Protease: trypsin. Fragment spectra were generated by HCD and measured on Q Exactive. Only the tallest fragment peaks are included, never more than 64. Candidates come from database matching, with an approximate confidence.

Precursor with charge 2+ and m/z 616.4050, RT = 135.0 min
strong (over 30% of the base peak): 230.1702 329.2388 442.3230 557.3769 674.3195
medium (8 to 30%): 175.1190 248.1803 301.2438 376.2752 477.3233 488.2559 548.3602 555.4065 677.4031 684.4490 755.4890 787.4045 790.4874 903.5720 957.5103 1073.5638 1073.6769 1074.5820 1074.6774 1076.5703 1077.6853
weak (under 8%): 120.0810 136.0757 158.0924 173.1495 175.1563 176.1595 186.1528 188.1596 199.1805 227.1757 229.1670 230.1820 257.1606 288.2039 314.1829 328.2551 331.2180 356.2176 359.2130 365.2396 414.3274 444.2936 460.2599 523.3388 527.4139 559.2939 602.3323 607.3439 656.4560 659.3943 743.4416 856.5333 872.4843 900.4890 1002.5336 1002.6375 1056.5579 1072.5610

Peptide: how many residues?
It has 7 residues.

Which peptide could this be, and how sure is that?
(tmt)-VLIEATK(tmt), high

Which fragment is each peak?
199.1805 (internal LI-CO), 227.1757 (internal LI), 230.1702 (whole tag), 301.2438 (a1), 329.2388 (b1), 356.2176 (internal LIE), 376.2752 (y1), 414.3274 (a2), 442.3230 (b2), 477.3233 (y2), 527.4139 (a3), 548.3602 (y3), 555.4065 (b3), 656.4560 (a4), 659.3943 (y4-H2O), 677.4031 (y4), 684.4490 (b4), 755.4890 (b5), 790.4874 (y5), 856.5333 (b6), 903.5720 (y6)
Probable co-eluting peptide: (tmt)-EEADLLGVR [z=2] - 175.1190 (y1), 444.2936 (y4), 488.2559 (b2), 557.3769 (y5), 559.2939 (b3), 674.3195 (b4), 743.4416 (y7), 787.4045 (b5), 872.4843 (y8), 900.4890 (b6), 957.5103 (b7)